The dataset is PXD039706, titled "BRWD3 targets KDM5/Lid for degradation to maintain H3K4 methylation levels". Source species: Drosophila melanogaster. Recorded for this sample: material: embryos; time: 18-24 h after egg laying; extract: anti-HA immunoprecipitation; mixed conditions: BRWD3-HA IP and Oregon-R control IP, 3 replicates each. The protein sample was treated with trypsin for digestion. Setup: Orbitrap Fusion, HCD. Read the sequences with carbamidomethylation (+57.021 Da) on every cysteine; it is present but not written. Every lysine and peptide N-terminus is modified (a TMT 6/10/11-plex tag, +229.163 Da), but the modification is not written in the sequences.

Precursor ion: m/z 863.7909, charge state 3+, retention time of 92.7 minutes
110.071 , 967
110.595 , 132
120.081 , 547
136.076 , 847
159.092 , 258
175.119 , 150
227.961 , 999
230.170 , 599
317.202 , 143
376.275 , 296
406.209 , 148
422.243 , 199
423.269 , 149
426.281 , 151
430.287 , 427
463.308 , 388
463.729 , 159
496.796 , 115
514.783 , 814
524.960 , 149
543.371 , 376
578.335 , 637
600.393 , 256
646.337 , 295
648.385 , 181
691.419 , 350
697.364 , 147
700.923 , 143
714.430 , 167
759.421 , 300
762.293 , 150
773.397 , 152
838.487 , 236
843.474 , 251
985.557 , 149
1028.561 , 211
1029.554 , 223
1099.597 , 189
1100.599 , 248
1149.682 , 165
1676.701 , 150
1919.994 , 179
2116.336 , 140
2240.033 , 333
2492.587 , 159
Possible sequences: {"SLIGNENAAYNVEFFLDSK": "99%"}
Precursor error: -0.7 ppm; Explained intensity: 47%; Backbone bonds with an ion: 14 of 18; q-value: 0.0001; Species: Drosophila melanogaster; Order not fixed by the main ion series: N7-A8, Y10-E13
Annotation:
- 376.275: y1
- 463.308: y2
- 578.335: y3
- 691.419: y4
- 838.487: y5
- 985.557: y6
- 317.202: b1
- 430.287: b2
- 543.371: b3
- 600.393: b4
- 714.430: b5
- 843.474: b6
- 1028.561: b8
- 1099.597: b9
- 120.081: Imm-F
- 136.076: Imm-Y
- 230.170: intact tag
- 1100.599: b9 M+1